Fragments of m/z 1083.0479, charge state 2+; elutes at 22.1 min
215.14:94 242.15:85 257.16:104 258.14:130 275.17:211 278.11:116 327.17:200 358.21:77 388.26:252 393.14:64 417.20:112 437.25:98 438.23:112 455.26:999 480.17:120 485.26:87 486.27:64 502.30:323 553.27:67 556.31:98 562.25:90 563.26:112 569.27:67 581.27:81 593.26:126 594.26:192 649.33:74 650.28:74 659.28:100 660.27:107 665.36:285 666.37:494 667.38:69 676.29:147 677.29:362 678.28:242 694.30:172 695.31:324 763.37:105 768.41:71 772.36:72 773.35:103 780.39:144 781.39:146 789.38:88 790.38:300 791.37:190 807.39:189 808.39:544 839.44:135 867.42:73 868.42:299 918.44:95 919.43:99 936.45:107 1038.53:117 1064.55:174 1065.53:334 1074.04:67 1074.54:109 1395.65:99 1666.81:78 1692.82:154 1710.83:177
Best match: PEEGRPVVSGTGNDITTPPNK, probability 90%
Theoretical neutral mass: 2164.0760 Da
Explained intensity: 19%
Taxon: Homo sapiens
Neutral mass: 2164.081 Da
Assignments: y4 455.26, b17 1710.83, b17-H2O 1692.82, y4-NH3 438.23, parent-NH3++ 1074.54, b14 1395.65, y4-H2O 437.25, y5 556.31, y3 358.21, b5 569.27, parent-H2O++ 1074.04

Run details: The sample derives from Homo sapiens. Sample conditions: strain: HBMEC (human brain microvascular endothelial cells). Proteolysis: trypsin. The spectra come from Q Exactive HF, and fragmentation was by HCD.